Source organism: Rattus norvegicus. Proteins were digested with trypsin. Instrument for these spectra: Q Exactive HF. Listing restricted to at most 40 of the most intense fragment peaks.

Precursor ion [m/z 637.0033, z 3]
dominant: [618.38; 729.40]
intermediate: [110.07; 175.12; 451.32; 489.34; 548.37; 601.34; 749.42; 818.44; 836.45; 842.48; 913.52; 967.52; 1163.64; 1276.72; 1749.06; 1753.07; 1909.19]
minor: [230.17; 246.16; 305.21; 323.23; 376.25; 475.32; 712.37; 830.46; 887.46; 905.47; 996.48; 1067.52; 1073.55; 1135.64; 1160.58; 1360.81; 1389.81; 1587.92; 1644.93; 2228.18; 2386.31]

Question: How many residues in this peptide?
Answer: 14 residues long.

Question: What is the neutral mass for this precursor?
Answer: 1907.988 Da, i.e. (m/z − 1.00728) × 3.

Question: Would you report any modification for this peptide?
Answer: Yes, the following: a TMTpro tag on the N-terminus and carbamidomethylation on C6.

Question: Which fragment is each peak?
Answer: 175.12 = y1, 246.16 = y2, 601.34 = y5, 729.40 = y6, 842.48 = y7, 913.52 = y8, 1073.55 = y9, 1160.58 = y10, 376.25 = b1, 489.34 = b2, 618.38 = b3, 749.42 = b4, 836.45 = b5, 996.48 = b6, 1067.52 = b7, 712.37 = y6-NH3, 818.44 = b5-H2O, 305.21 = cleaved tag

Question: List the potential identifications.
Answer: [TMTpro]-ALEMSC[Carbamidomethyl]AIQNQLAR
Estimated confidence: firm

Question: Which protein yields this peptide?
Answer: SH3 domain-binding protein 1 (Sh3bp1, D3ZFJ3), residues 97 to 110.

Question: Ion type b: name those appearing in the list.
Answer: b1, b2, b3, b4, b5, b6 and b7.